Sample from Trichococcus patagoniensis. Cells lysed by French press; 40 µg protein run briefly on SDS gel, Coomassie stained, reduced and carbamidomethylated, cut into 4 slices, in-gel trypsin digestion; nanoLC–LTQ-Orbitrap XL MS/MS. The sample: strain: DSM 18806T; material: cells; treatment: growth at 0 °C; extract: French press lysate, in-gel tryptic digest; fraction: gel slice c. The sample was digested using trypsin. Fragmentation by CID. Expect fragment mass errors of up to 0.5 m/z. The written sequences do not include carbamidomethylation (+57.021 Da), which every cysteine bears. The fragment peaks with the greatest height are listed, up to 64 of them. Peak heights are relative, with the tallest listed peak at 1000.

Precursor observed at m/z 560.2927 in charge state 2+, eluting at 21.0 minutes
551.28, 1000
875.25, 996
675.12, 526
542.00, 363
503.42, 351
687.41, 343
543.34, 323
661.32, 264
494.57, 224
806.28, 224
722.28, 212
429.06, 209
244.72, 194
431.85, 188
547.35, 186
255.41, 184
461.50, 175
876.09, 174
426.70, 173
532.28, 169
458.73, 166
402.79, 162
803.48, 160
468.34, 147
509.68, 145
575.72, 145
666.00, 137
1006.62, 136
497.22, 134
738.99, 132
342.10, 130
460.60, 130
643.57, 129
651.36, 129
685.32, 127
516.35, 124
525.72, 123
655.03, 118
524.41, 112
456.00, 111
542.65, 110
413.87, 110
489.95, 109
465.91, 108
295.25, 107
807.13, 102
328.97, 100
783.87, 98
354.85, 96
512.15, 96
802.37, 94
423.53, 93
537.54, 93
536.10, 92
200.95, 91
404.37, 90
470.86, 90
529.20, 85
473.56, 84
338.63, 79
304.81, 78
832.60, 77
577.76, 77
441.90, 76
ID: IMSIQDPTSK [medium]; or IAEMKEVGDK [very low]
Precursor neutral mass: 1118.571 Da
Annotated peaks for the first candidate:
551.28, 1000 = parent-H2O^2
875.25, 996 = y8
675.12, 526 = y6
542.00, 363 = unassigned
503.42, 351 = y9^2
687.41, 343 = unassigned
543.34, 323 = unassigned
661.32, 264 = unassigned
494.57, 224 = unassigned
806.28, 224 = unassigned
722.28, 212 = unassigned
429.06, 209 = unassigned
244.72, 194 = unassigned
431.85, 188 = unassigned
547.35, 186 = unassigned
255.41, 184 = unassigned
461.50, 175 = unassigned
876.09, 174 = y8 isotope
426.70, 173 = unassigned
532.28, 169 = unassigned
458.73, 166 = unassigned
402.79, 162 = unassigned
803.48, 160 = unassigned
468.34, 147 = unassigned
509.68, 145 = unassigned
575.72, 145 = unassigned
666.00, 137 = unassigned
1006.62, 136 = unassigned
497.22, 134 = unassigned
738.99, 132 = unassigned
342.10, 130 = unassigned
460.60, 130 = unassigned
643.57, 129 = unassigned
651.36, 129 = unassigned
685.32, 127 = unassigned
516.35, 124 = unassigned
525.72, 123 = unassigned
655.03, 118 = unassigned
524.41, 112 = unassigned
456.00, 111 = unassigned
542.65, 110 = unassigned
413.87, 110 = unassigned
489.95, 109 = unassigned
465.91, 108 = unassigned
295.25, 107 = unassigned
807.13, 102 = unassigned
328.97, 100 = unassigned
783.87, 98 = unassigned
354.85, 96 = unassigned
512.15, 96 = unassigned
802.37, 94 = unassigned
423.53, 93 = unassigned
537.54, 93 = unassigned
536.10, 92 = unassigned
200.95, 91 = unassigned
404.37, 90 = unassigned
470.86, 90 = unassigned
529.20, 85 = unassigned
473.56, 84 = unassigned
338.63, 79 = y6^2
304.81, 78 = unassigned
832.60, 77 = unassigned
577.76, 77 = unassigned
441.90, 76 = unassigned